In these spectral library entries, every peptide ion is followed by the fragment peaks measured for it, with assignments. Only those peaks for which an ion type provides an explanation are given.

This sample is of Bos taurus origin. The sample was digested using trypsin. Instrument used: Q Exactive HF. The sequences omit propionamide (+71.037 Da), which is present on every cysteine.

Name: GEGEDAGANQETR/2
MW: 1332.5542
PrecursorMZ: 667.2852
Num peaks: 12
159.076 312 a2
187.072 584 b2
244.093 272 b3
276.170 162 y2
302.100 192 GED internal
355.121 296 b4-H2O
647.305 251 y5
718.338 172 y6
775.366 999 y7
846.408 628 y8
961.428 611 y9
1147.498 234 y11
Match confidence: 0.99

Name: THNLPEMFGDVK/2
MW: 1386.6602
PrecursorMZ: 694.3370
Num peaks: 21
110.072 195 immonium H
120.081 145 immonium F
129.102 273 y1-H2O
130.087 123 y1-NH3
147.113 252 y1
211.118 87 a2
221.103 66 b2-H2O
227.103 68 PE internal
228.134 76 NL internal
239.113 999 b2
246.180 247 y2
353.156 537 b3
418.224 67 y4
438.244 92 a4
466.241 240 b4
565.294 69 y5
643.815 76 y11^2
696.342 112 y6
922.433 540 y8
1035.516 142 y9
1149.551 384 y10
Match confidence: 0.99

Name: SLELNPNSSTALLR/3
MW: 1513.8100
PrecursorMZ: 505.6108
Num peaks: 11
173.128 999 a2
175.119 206 y1
201.123 341 b2
288.203 137 y2
330.165 101 b3
472.323 139 y4
573.368 142 y5
660.401 111 y6
747.431 232 y7
941.492 73 y9-NH3
958.528 79 y9
Match confidence: 0.99

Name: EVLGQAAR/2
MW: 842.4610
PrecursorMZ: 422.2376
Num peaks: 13
72.081 640 immonium V
84.045 120 immonium E-H2O
86.097 999 immonium L/I
101.071 150 immonium Q
102.055 101 a1
175.119 222 y1
201.123 288 a2
229.118 97 b2
299.169 72 LGQ internal
317.193 121 y3
445.251 58 y4
502.276 367 y5
615.359 219 y6
Match confidence: 0.90